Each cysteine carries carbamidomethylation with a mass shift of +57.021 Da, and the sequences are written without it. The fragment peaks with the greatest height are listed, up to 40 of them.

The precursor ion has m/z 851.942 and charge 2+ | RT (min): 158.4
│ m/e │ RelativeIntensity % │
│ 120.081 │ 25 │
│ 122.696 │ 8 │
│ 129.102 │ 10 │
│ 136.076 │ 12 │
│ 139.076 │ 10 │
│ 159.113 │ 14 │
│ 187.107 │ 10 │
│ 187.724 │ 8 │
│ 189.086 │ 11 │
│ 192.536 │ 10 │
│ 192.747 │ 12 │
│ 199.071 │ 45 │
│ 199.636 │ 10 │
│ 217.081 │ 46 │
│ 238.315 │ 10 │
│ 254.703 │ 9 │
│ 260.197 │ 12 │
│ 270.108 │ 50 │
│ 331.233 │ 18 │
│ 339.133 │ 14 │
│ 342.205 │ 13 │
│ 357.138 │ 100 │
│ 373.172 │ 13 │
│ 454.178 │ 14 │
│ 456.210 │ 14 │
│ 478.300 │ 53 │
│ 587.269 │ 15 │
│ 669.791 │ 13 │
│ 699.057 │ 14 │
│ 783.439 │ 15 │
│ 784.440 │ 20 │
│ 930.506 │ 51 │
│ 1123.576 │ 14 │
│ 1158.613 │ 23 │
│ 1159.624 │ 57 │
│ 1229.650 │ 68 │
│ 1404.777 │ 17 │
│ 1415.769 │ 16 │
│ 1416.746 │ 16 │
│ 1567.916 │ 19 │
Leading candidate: DTASVADIFSAFFALK (prob. 99%)
PTMs: none
Calculated monoisotopic mass: 1701.8614 Da
Cleavages seen: 9 of 15
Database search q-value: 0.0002
Source protein: Dolichyl-diphosphooligosaccharide--protein glycosyltransferase subunit 2 (MEDL_56107, A0A8S3UP20)
Protein positions: 116-131
Organism: Mytilus edulis
What each peak is:
- immonium F, 120.081
- y1-H2O, 129.102
- internal SV-CO, 159.113
- internal SV, 187.107
- a2, 189.086
- b2-H2O, 199.071
- b2, 217.081
- y2, 260.197
- b3-H2O, 270.108
- y3, 331.233
- b4-H2O, 357.138
- internal SVAD, 373.172
- b5-H2O, 456.210
- y4, 478.300
- y7, 783.439
- y8, 930.506
- y10, 1158.613
- y11, 1229.650
- y13, 1415.769

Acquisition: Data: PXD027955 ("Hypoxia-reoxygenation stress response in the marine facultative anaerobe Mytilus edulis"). Taxon: Mytilus edulis. Recorded for this sample: material: digestive gland mitochondria; extract: phosphoprotein enrichment; treatment: normoxic control. For digestion, trypsin was used. Spectrometer: Q Exactive.